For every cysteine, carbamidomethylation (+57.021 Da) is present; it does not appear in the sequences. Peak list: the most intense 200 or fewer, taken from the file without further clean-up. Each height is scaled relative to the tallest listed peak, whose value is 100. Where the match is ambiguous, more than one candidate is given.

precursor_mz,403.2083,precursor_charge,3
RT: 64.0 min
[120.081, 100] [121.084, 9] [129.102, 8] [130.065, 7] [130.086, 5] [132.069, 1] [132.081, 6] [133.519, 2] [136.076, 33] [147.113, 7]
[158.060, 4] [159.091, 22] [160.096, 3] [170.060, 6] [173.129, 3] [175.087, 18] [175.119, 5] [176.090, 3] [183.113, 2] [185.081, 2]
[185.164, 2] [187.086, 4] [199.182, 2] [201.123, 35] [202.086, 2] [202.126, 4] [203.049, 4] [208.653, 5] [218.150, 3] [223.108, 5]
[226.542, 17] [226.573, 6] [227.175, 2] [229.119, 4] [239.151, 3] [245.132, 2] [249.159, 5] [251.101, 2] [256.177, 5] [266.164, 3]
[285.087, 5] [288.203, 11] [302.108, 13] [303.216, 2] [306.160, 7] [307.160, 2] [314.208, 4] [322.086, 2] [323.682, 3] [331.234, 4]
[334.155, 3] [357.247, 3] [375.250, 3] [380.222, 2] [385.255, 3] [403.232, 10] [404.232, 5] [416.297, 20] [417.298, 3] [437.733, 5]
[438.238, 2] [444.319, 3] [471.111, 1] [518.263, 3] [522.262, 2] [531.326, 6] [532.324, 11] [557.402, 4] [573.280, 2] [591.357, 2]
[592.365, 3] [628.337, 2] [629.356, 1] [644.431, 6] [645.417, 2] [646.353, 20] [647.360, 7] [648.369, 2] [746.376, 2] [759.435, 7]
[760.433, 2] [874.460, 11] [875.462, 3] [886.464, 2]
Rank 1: FWDIDDIRK - 0.99
Formula: C56H82N14O16; Calculated monoisotopic mass: 1206.6033 Da; Bond coverage: 7 of 8; Protein match: Glutamate dehydrogenase (Ferpe_1357, H9UD41); Taxon: Fervidobacterium pennivorans; Neutral mass: 1206.603 Da
Ion assignments: 120.081 = immonium F; 121.084 = immonium F iso1; 129.102 = y1-H2O; 130.086 = y1-NH3; 147.113 = y1; 159.091 = immonium W; 160.096 = immonium W iso1; 201.123 = int. DI-CO; 202.126 = int. DI-CO iso1; 208.653 = y3^2+; 229.119 = int. DI; 266.164 = y4^2+; 303.216 = y2; 306.160 = a2; 323.682 = y5^2+; 334.155 = b2; 380.222 = y6^2+; 416.297 = y3; 417.298 = y3 iso1; 437.733 = y7^2+; 438.238 = y7^2+ iso1; 522.262 = y8-NH3^2+; 531.326 = y4; 628.337 = y5-H2O; 646.353 = y5; 647.360 = y5 iso1; 648.369 = y5 iso2; 759.435 = y6; 760.433 = y6 iso1; 874.460 = y7; 875.462 = y7 iso1

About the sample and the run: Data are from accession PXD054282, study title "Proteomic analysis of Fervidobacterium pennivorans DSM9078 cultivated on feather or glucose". The sample material stems from Fervidobacterium pennivorans DSM 9078. Sample conditions: strain: DSM 9078; genome: CP003260. The enzyme used for digestion was trypsin. Instrument | Orbitrap Exploris 480.